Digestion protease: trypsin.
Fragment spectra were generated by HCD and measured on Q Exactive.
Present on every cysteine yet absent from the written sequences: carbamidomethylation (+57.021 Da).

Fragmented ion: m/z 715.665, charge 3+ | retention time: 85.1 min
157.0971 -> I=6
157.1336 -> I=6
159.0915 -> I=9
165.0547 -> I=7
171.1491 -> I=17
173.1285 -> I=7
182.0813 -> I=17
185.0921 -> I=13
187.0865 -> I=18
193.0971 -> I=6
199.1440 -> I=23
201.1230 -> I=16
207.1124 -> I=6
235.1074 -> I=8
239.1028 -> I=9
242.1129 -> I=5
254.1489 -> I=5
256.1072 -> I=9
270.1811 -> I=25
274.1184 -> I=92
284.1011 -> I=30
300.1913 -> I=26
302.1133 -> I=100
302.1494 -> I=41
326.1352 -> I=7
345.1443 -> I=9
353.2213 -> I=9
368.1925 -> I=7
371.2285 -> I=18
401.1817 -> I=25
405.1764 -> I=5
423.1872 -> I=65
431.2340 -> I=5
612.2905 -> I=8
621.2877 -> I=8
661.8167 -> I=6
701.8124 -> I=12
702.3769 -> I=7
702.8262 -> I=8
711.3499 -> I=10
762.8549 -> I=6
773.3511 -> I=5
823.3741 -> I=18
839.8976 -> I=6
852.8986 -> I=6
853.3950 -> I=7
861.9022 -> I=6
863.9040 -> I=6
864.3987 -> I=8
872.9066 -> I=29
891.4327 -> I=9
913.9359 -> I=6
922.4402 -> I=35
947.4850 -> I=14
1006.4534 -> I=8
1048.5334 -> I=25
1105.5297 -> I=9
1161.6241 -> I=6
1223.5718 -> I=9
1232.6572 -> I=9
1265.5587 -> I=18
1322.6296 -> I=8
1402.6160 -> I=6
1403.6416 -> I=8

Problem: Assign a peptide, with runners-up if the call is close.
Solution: {"DWVVTAAHCVDRNPTPSGY": "99%"}

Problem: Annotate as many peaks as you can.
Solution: b2 = 302.1133, a2 = 274.1184, y4 = 423.1872, y17²⁺ = 922.4402, b2-H2O = 284.1011, y16²⁺ = 872.9066, internal VVT = 300.1913, b3 = 401.1817, internal VV = 199.1440, y15²⁺ = 823.3741, internal VVTA = 371.2285, y11 = 1265.5587, internal VV-CO = 171.1491, y1 = 182.0813, internal VT = 201.1230, internal PS = 185.0921, y12²⁺ = 701.8124, y10 = 1105.5297, y2 = 239.1028, y8 = 891.4327, imm W = 159.0915, y16-NH3²⁺ = 864.3987, y6 = 621.2877, y9 = 1006.4534, b15-NH3²⁺ = 853.3950, internal VT-CO = 173.1285, y3 = 326.1352, b15-H2O²⁺ = 852.8986, y12 = 1402.6160, b15²⁺ = 861.9022, b13²⁺ = 762.8549, y17-NH3²⁺ = 913.9359, y16-H2O²⁺ = 863.9040, internal PS-CO = 157.0971, internal PSG = 242.1129, y4-H2O = 405.1764

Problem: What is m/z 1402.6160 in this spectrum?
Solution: The identity of the m/z 1402.6160 peak is y12: the last 12 residues (HCVDRNPTPSGY), charge 1+.

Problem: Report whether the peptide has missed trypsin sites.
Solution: The count is 1, after R12.

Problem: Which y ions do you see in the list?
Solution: y1, y2, y3, y4, y6, y8, y9, y10, y11, y12, y15, y16 and y17.